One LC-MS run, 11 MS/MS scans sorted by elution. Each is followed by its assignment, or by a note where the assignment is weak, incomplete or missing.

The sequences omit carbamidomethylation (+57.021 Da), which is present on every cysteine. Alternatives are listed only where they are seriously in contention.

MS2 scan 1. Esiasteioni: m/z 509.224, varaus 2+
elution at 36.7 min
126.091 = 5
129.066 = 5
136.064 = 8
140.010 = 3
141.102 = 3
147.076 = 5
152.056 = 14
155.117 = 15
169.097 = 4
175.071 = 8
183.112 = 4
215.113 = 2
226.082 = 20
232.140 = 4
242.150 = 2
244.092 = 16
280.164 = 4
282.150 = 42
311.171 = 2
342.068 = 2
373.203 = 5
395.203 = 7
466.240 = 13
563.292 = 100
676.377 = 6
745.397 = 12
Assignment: SSS(ph)LPAYGR
Confidence: very strong
Peaks accounted for: 141.102 = internal-PA-28, 147.076 = a2, 169.097 = internal-PA, 175.071 = b2, 215.113 = y2-17, 232.140 = y2, 244.092 = b3-98, 282.150 = y5^2, 342.068 = b3, 373.203 = y7-98^2, 395.203 = y3, 466.240 = y4, 563.292 = y5, 676.377 = y6, 745.397 = y7-98

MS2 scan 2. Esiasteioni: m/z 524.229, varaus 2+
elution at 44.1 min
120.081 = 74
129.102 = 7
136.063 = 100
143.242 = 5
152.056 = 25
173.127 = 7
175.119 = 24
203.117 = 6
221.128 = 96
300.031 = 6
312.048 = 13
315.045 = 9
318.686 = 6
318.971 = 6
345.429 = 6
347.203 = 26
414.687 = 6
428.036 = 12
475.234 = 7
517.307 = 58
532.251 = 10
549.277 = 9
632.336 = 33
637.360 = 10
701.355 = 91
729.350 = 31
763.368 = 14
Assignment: TFS(ph)DGLATR
Confidence: strong
Peaks accounted for: 120.081 = immonium F, 175.119 = y1, 221.128 = a2, 347.203 = y3, 475.234 = precursor-98^2, 517.307 = y5, 632.336 = y6, 701.355 = y7-98

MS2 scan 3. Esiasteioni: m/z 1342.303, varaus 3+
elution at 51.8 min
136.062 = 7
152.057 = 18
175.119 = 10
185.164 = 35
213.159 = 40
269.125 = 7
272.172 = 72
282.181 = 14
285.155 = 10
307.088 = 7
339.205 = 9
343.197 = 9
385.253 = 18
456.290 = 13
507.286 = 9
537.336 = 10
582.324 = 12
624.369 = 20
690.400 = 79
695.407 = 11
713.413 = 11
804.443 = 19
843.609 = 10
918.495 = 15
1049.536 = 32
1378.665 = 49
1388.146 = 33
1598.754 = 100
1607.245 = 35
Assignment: IVVGSSVAPGNTAPSPSSPTS(ph)PTSDATTSLEMNNPHAIPR
Confidence: very weak
Next best: IVVGSSVAPGNTAPSPSS(ph)PTSPTSDATTSLEMNNPHAIPR [very weak]; IVVGSSVAPGNTAPS(ph)PSSPTSPTSDATTSLEMNNPHAIPR [very weak]; IVVGSSVAPGNTAPSPSSPTSPTS(ph)DATTSLEMNNPHAIPR [very weak]
The fragments leave the site open.
Peaks accounted for under the best match: 175.119 = y1, 185.164 = a2, 213.159 = b2, 269.125 = internal-PGN, 272.172 = y2, 282.181 = internal-AIP, 343.197 = internal-VVGS, 385.253 = y3, 456.290 = b5, 624.369 = b7-18, 690.400 = y6, 695.407 = b8-18, 713.413 = b8, 804.443 = y7, 918.495 = y8, 1049.536 = y9, 1378.665 = y12

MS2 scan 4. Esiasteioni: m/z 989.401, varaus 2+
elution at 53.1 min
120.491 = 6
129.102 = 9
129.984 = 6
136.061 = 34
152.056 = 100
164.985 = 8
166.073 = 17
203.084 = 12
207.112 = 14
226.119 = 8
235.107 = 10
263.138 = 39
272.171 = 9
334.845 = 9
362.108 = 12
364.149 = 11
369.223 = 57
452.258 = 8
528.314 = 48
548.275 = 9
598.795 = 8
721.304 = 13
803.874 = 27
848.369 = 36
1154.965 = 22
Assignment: SFEVEEVET(ph)PNST(ph)PPR
Confidence: moderate
Next best: SFEVEEVET(ph)PNS(ph)TPPR [very weak]
The fragments leave the site open.
Peaks accounted for under the best match: 207.112 = a2, 235.107 = b2, 272.171 = y2, 364.149 = b3, 369.223 = y3, 452.258 = y4-98, 721.304 = b6, 848.369 = y7

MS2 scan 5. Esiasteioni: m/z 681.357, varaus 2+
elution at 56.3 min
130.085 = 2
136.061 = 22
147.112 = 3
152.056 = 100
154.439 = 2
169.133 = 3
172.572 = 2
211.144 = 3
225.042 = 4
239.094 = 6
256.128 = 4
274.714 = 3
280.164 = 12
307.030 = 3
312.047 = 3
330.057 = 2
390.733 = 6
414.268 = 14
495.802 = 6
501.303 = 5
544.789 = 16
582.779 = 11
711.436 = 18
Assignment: VSSPLS(ph)PLSPGIK
Confidence: very strong
Peaks accounted for: 130.085 = y1-17, 147.112 = y1, 256.128 = b3-18, 390.733 = y8-98^2, 414.268 = y4, 495.802 = y10-98^2, 501.303 = y5, 544.789 = y10^2, 711.436 = y7

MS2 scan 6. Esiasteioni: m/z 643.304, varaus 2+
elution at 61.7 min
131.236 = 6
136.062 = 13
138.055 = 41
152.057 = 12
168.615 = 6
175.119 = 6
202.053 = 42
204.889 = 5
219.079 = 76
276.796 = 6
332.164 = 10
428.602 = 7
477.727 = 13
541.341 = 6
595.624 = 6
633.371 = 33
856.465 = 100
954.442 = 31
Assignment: AM(ox)LPGS(ph)PLFTR
Confidence: strong
Peaks accounted for: 175.119 = y1, 219.079 = b2, 332.164 = b3, 477.727 = y8^2, 633.371 = y5, 856.465 = y8-98, 954.442 = y8

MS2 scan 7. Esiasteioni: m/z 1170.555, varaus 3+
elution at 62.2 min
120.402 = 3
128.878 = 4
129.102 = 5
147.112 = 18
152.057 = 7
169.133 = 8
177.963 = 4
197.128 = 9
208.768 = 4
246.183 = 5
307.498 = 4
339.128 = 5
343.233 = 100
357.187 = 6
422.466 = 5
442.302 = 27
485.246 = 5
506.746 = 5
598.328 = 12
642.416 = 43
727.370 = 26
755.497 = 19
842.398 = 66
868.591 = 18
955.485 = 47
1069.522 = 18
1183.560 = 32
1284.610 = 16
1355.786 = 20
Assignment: RAEQIEDINNTGTESAS(ph)EEGDDSLLITVVPVK
Confidence: very weak
Next best: RAEQIEDINNTGTES(ph)ASEEGDDSLLITVVPVK [very weak]; RAEQIEDINNTGT(ph)ESASEEGDDSLLITVVPVK [very weak]; RAEQIEDINNTGTESASEEGDDS(ph)LLITVVPVK [very weak]
The fragments leave the site open.
Peaks accounted for under the best match: 129.102 = y1-18, 147.112 = y1, 169.133 = internal-VP-28, 197.128 = internal-VP, 246.183 = y2, 343.233 = y3, 357.187 = b3, 442.302 = y4, 485.246 = b4, 598.328 = b5, 642.416 = y6, 727.370 = b6, 755.497 = y7, 842.398 = b7, 868.591 = y8, 955.485 = b8, 1069.522 = b9, 1183.560 = b10, 1284.610 = b11, 1355.786 = y13

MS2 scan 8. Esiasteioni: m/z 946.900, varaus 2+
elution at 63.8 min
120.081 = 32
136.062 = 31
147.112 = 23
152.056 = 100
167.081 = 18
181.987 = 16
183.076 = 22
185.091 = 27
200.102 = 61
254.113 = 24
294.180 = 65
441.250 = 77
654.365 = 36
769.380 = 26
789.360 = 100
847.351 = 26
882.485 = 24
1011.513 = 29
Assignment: AQPSSS(ph)EDELDNVFFK
Confidence: weak
Next best: AQPSS(ph)SEDELDNVFFK [very weak]; AQPS(ph)SSEDELDNVFFK [very weak]
The fragments leave the site open.
Peaks accounted for under the best match: 120.081 = immonium F, 147.112 = y1, 167.081 = internal-PS-18, 183.076 = b2-17, 185.091 = internal-PS, 200.102 = b2, 294.180 = y2, 441.250 = y3, 654.365 = y5, 769.380 = y6, 847.351 = y14^2, 1011.513 = y8

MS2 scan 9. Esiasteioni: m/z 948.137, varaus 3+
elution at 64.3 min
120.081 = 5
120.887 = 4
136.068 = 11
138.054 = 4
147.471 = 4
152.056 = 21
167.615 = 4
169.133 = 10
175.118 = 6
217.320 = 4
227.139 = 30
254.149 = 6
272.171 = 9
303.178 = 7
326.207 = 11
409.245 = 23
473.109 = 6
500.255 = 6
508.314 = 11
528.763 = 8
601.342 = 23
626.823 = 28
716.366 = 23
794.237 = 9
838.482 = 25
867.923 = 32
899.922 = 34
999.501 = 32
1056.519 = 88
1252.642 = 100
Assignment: (ac)-ALVTVSRS(ph)PPGSGASTPVGPWDQAVQR
Confidence: weak
Next best: (ac)-ALVT(ph)VSRSPPGSGASTPVGPWDQAVQR [very weak]; (ac)-ALVTVS(ph)RSPPGSGASTPVGPWDQAVQR [very weak]
The fragments leave the site open.
Peaks accounted for under the best match: 175.118 = y1, 227.139 = b2, 254.149 = internal-PVG, 303.178 = y2, 326.207 = b3, 409.245 = b4-18, 500.255 = y8^2, 508.314 = b5-18, 528.763 = y9^2, 601.342 = y5, 626.823 = y11^2, 716.366 = y6, 838.482 = b8-98, 999.501 = y8, 1056.519 = y9, 1252.642 = y11

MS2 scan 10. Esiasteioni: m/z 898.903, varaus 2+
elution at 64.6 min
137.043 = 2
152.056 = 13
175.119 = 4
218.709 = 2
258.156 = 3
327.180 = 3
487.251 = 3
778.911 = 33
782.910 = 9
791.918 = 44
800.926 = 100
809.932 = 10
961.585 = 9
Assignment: RTS(ph)S(ph)EDNLYLAVLR
Confidence: strong
Peaks accounted for: 175.119 = y1, 258.156 = b2, 327.180 = b3-98, 961.585 = y8

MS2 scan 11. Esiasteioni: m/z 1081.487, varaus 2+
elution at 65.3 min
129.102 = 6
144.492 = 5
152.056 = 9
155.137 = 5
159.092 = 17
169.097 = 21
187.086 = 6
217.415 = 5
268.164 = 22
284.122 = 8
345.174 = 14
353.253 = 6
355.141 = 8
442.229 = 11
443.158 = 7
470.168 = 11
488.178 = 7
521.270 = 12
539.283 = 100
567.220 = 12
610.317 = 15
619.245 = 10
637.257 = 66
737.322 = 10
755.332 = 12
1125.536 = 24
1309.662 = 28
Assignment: EGWDPAVLASEGLEAPPS(ph)EK
Confidence: strong
Peaks accounted for: 129.102 = y1-18, 159.092 = immonium W, 169.097 = internal-PA, 268.164 = internal-PAV, 284.122 = internal-DPA, 345.174 = y3-98, 355.141 = b3-18, 442.229 = y4-98, 443.158 = y3, 470.168 = b4-18, 488.178 = b4, 539.283 = y5-98, 567.220 = b5-18, 610.317 = y6-98, 619.245 = y5-18, 637.257 = y5, 737.322 = b7-18, 755.332 = b7, 1125.536 = y11-98, 1309.662 = y13-98

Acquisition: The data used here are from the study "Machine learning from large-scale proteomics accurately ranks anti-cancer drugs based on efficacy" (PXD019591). The biological material was derived from Homo sapiens. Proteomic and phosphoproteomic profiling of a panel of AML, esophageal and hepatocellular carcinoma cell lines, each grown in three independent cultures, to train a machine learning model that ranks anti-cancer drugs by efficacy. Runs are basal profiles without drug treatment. The sample: material: cancer cell line. The protease used was trypsin. Spectra were acquired on Q Exactive Plus.